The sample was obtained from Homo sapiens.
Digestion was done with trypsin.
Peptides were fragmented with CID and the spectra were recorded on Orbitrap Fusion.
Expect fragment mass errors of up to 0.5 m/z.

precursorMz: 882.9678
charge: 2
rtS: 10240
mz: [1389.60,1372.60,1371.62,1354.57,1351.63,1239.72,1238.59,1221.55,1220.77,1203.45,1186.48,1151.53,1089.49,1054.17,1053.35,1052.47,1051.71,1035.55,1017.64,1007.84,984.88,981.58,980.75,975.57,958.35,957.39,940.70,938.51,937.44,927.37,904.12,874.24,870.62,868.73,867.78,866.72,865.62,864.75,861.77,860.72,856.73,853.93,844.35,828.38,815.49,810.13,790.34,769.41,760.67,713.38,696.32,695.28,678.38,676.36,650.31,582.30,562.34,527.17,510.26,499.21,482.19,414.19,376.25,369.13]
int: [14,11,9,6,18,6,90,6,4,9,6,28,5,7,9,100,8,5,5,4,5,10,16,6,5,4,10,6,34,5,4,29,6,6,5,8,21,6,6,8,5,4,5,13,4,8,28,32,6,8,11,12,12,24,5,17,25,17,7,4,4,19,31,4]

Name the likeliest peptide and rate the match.
LNWLSVDFNNWK(tmt) - 99%

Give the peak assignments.
m/z 376.25: y1
m/z 414.19: b3
m/z 499.21: a4
m/z 510.26: b4-NH3
m/z 527.17: b4
m/z 562.34: y2
m/z 676.36: y3
m/z 695.28: b6-H2O
m/z 713.38: b6
m/z 769.41: y10(2+)
m/z 790.34: y4
m/z 828.38: b7
m/z 874.24: parent-H2O(2+)
m/z 937.44: y5
m/z 938.51: y5 13C
m/z 957.39: b8-H2O
m/z 958.35: b8-NH3
m/z 975.57: b8
m/z 1035.55: y6-NH3
m/z 1052.47: y6
m/z 1053.35: y6 13C
m/z 1089.49: b9
m/z 1151.53: y7
m/z 1186.48: b10-NH3
m/z 1203.45: b10
m/z 1221.55: y8-NH3
m/z 1238.59: y8
m/z 1239.72: y8 13C
m/z 1351.63: y9
m/z 1371.62: b11-H2O
m/z 1372.60: b11-NH3
m/z 1389.60: b11

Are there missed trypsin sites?
There are none.